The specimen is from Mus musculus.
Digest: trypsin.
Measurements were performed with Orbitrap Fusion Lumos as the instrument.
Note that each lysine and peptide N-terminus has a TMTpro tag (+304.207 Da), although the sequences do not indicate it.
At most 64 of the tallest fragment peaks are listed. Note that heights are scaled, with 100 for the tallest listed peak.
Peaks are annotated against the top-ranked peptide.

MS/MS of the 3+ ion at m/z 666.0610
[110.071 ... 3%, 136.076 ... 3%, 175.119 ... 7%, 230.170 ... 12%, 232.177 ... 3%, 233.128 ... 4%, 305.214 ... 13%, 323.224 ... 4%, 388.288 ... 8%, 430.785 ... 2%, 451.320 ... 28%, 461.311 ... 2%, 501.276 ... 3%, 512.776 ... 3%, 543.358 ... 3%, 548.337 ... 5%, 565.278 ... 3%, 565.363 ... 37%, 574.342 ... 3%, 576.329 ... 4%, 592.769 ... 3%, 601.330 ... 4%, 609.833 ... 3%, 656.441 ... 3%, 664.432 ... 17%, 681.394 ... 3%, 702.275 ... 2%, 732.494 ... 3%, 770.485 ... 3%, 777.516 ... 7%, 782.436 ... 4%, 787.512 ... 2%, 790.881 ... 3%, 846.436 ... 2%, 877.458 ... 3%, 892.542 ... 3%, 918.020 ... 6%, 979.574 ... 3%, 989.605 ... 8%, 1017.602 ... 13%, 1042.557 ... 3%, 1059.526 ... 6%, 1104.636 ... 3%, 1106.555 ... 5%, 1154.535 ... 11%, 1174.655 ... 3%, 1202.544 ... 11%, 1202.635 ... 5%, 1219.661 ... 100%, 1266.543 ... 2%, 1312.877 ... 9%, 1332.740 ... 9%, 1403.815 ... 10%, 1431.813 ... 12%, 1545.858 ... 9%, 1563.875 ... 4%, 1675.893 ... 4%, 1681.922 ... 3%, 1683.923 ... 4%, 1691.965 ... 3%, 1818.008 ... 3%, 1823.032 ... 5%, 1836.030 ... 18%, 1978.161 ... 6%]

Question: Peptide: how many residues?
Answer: Number of residues: 12.

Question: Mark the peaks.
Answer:
y1 +K	451.32
y2 +N	565.36
y3 +V	664.43
y4 +L	777.52
y5 +D	892.54
y6 +S	979.57
b1 +R	461.31
b4 +VLN	787.51
b6 +TE	1017.60
b7 +S	1104.64
b8 +D	1219.66
b9 +L	1332.74
b10 +V	1431.81
b11 +N	1545.86
y2-17	548.34
b2-17	543.36
b3-17	656.44
b4-17	770.49
b8-17	1202.64
b8-18(2+)	601.33
a6	989.61
a10	1403.82
whole tag	305.21

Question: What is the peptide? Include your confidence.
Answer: RVLNTESDLVNK
Confidence in the match: 0.99
Not ruled out: none close

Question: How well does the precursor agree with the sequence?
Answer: Theory gives m/z 666.0609; the error is then +0.1 ppm.

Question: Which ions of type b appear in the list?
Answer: b1, b4, b6, b7, b8, b9, b10 and b11.